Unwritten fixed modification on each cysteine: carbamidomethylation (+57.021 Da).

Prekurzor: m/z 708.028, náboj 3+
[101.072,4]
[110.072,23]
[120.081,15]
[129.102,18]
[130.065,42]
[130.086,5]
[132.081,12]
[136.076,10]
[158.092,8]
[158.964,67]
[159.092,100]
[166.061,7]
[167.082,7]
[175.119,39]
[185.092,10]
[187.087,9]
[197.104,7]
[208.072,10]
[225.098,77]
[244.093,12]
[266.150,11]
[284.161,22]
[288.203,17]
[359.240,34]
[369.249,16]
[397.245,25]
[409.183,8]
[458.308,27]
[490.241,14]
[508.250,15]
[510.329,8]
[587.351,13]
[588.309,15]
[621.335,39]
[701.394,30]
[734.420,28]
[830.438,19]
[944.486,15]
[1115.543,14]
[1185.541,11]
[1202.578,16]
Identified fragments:
  175.119 y1
  288.203 y2
  359.240 y3
  458.308 y4
  587.351 y5
  701.394 y6
  830.438 y7
  944.486 y8
  1115.543 y10
  1202.578 y11
  225.098 b2
  409.183 b4
  508.250 b5
  621.335 b6
  734.420 b7
  158.092 y1-NH3
  1185.541 y11-NH3
  490.241 b5-H2O
  197.104 a2
  167.082 internal PS-H2O
  185.092 internal PS
  244.093 internal NE
  266.150 internal PSV-H2O
  284.161 internal PSV
  397.245 internal PSVI
  510.329 internal PSVII
  110.072 H immonium
  159.092 W immonium
Potential peptides:
1. SHPSVIIWSGNNENEVALR	99%
Molecular formula: C92H144N28O30
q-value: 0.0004
Taxon: Rattus norvegicus
Stretches of unproven order: S1-H2, P3-S4, G10-N11

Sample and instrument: This one is from Rattus norvegicus. Enzyme: trypsin.